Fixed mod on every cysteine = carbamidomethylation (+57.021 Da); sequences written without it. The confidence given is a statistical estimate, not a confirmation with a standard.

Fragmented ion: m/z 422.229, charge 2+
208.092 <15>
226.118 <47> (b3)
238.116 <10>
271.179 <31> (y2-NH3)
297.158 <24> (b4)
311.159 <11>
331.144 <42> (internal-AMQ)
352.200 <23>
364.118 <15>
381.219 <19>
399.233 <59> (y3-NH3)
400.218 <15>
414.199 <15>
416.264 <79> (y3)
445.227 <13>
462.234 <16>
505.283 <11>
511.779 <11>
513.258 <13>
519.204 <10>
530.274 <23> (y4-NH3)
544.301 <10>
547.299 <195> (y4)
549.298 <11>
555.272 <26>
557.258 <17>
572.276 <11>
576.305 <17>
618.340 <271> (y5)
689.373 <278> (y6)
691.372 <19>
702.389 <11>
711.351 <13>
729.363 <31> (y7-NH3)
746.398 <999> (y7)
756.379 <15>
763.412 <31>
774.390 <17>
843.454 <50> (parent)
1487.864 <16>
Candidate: PGAAMQIR, probability 0.99
Modified residues: none
Chemical formula: C35H62N12O10S
Monoisotopic mass: 842.4433 Da
Matched intensity: 84%
Bond coverage: 5 of 7
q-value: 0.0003
Residues whose order the peaks leave open: Q6-R8

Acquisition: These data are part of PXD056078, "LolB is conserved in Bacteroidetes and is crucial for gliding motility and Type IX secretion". Biological source: Flavobacterium johnsoniae. Membranes pelleted by ultracentrifugation, inner membrane solubilized with N-lauroylsarcosine; FASP trypsin digestion; nanoElute2 60 min gradient, C18 25 cm column; timsTOF Pro PASEF; PEAKS label-free quantification. The peptides come from proteins digested with trypsin. Analysis was carried out on timsTOF Pro.